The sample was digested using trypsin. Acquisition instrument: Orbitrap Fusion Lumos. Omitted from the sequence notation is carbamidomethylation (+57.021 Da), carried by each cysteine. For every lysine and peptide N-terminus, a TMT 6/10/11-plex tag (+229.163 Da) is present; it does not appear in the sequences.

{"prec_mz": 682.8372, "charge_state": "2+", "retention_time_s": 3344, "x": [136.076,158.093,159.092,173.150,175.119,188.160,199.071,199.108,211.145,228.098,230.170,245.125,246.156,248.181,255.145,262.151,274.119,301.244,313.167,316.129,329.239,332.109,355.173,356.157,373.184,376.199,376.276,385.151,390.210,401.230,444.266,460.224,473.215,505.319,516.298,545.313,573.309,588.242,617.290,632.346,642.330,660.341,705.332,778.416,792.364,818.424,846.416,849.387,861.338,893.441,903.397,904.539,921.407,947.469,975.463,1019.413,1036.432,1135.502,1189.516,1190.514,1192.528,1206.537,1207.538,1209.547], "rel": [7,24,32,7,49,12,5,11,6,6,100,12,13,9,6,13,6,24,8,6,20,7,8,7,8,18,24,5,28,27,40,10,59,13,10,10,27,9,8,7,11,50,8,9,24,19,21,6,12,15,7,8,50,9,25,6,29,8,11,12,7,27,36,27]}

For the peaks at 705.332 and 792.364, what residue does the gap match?
The gap amounts to 87.032; the matching residue is serine (S) at residue mass 87.032.

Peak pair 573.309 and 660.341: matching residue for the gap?
gap=87.032; residue=serine (S); residue mass=87.032

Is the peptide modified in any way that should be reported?
No, none.

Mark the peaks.
230.170 whole tag
660.341 b4
921.407 y7
175.119 y1
444.266 b2
159.092 imm(W)
1036.432 y8
390.210 y3
573.309 b3
975.463 b6
158.093 y1-NH3
301.244 a1
792.364 y6
846.416 b5
329.239 b1
818.424 a5
262.151 y2
245.125 y2-NH3
642.330 b4-H2O
545.313 a3
947.469 a6
705.332 y5
373.184 y3-NH3
632.346 a4
332.109 DES internal
903.397 y7-H2O
1019.413 y8-NH3
316.129 WE internal
274.119 SW internal

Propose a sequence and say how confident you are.
VDESWEQSR
Est. probability: 0.99

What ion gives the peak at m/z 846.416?
mz=846.416; ion=b5; description=the first 5 residues (VDESW), charge 1+